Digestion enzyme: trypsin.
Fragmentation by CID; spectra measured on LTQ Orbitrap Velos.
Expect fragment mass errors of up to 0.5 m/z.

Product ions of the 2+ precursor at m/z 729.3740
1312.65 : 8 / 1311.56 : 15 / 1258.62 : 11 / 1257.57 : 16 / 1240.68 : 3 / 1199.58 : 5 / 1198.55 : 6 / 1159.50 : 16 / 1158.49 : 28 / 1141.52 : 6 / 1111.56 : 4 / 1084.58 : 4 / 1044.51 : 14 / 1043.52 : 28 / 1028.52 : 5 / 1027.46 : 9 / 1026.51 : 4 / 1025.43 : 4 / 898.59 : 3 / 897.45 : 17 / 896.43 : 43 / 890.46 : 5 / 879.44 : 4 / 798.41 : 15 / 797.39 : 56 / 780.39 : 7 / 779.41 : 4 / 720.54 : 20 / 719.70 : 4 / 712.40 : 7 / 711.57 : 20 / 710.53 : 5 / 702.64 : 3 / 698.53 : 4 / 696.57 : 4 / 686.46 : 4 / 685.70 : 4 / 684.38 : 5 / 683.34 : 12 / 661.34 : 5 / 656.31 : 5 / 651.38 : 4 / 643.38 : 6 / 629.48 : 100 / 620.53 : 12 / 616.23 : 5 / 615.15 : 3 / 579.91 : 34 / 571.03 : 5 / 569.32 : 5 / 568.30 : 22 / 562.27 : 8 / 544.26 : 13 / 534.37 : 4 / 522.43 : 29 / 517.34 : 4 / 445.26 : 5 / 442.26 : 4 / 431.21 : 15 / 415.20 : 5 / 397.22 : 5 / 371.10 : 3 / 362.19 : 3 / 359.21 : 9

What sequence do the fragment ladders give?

The precursor ion (m/z 729.3740, charge 2+) has a neutral mass of 1456.733 Da.

Take water plus a proton (19.018) as the start and read the y series from the C-terminus:
y? 431.21: +412.19 = a gap of unknown composition
y? 568.30: +137.09 = H
y? 683.34: +115.04 = D
y? 797.39: +114.05 = N
y? 896.43: +99.04 = V
y? 1043.52: +147.09 = F
y? 1158.49: +114.97 = D
y? 1257.57: +99.08 = V
The last y ion falls 200.17 short of MH+, which corresponds to a gap consistent with A + E, or C + P, or L/I + S, or T + V

b series read N-terminus first; origin at a proton (1.007):
b? 415.20: +414.19 = a gap of unknown composition
b? 562.27: +147.07 = F
b? 661.34: +99.07 = V
b? 890.46: +229.12 = a gap consistent with D + N, or K/Q + T
b? 1027.46: +137.00 = H
b? 1084.58: +57.12 = G
b? 1198.55: +113.97 = N
b? 1311.56: +113.01 = L/I
Remaining mass between the last b ion and MH+ - H2O: 128.17 = K/Q

Combined: (200.17 Da)VDFVNDHGNL(K/Q). These steps give only the mass of each gap. Read L as L or I.

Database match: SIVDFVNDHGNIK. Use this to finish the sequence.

200.17 = SI (calculated 200.116)
Its calculated mass is 1456.731 Da, and the precursor gives 1456.733.

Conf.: very high, 99%
Assigned peaks: b4-H2O (397.22), b4 (415.20), y4 (431.21), y9^2 (522.43), b5-H2O (544.26), b5 (562.27), y5 (568.30), y5 13C (569.32), y10^2 (579.91), y11-H2O^2 (620.53), y11^2 (629.48), b6-H2O (643.38), b6 (661.34), y6 (683.34), y6 13C (684.38), parent-H2O^2 (720.54), y7-H2O (779.41), y7-NH3 (780.39), y7 (797.39), y7 13C (798.41), y8-NH3 (879.44), b8 (890.46), y8 (896.43), y8 13C (897.45), y9-H2O (1025.43), b9 (1027.46), b9 13C (1028.52), y9 (1043.52), y9 13C (1044.51), b10 (1084.58), y10-NH3 (1141.52), y10 (1158.49), y10 13C (1159.50), b11 (1198.55), b11 13C (1199.58), y11 (1257.57), y11 13C (1258.62), b12 (1311.56), b12 13C (1312.65)